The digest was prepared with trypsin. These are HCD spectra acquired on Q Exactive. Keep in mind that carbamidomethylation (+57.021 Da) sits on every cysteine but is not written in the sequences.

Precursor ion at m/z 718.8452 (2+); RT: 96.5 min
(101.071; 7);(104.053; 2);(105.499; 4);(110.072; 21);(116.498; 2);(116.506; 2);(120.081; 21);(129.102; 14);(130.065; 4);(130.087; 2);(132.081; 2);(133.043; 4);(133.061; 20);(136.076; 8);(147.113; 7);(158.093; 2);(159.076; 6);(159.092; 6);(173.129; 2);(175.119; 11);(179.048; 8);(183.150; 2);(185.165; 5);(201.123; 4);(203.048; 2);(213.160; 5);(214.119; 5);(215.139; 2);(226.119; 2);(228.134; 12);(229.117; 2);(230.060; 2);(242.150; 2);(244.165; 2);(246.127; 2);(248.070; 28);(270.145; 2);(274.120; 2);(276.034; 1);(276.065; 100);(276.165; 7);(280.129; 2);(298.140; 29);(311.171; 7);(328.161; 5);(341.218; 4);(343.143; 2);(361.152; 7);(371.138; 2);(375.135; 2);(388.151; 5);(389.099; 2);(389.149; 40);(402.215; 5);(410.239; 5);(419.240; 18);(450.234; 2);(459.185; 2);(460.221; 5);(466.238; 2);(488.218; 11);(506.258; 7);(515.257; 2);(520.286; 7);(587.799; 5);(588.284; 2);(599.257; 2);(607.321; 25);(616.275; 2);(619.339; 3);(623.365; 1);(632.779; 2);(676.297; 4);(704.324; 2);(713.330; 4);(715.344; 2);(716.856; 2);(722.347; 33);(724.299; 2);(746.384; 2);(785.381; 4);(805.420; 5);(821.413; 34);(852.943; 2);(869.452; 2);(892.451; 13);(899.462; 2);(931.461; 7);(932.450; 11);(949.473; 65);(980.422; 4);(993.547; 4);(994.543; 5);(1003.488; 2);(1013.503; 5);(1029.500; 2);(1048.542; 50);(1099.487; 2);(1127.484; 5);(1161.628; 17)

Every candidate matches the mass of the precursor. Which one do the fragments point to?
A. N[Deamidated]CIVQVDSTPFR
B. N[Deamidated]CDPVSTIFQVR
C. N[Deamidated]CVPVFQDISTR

A (N[Deamidated]CIVQVDSTPFR). b and y ions matched: 14 for A, 3 for B and 5 for C.

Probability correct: 0.99
Peak labels: b2 = 276.065; y8 = 949.473; y9 = 1048.542; b3 = 389.149; y7 = 821.413; y6 = 722.347; a2 = 248.070; y5 = 607.321; F immonium = 120.081; y3 = 419.240; y10 = 1161.628; VQ internal = 228.134; y8-NH3 = 932.450; y1 = 175.119; b4 = 488.218; y8-H2O = 931.461; Q immonium = 101.071; a3 = 361.152; y4 = 520.286; IV internal = 213.160; a4 = 460.221; IV-CO internal = 185.165; y3-NH3 = 402.215; C(cam) immonium = 133.043; IVQ internal = 341.218; y8-H2O++ = 466.238; CI internal = 274.120; b5 = 616.275; b6 = 715.344; CI-CO internal = 246.127; b3-H2O = 371.138; a5 = 588.284; y1-NH3 = 158.093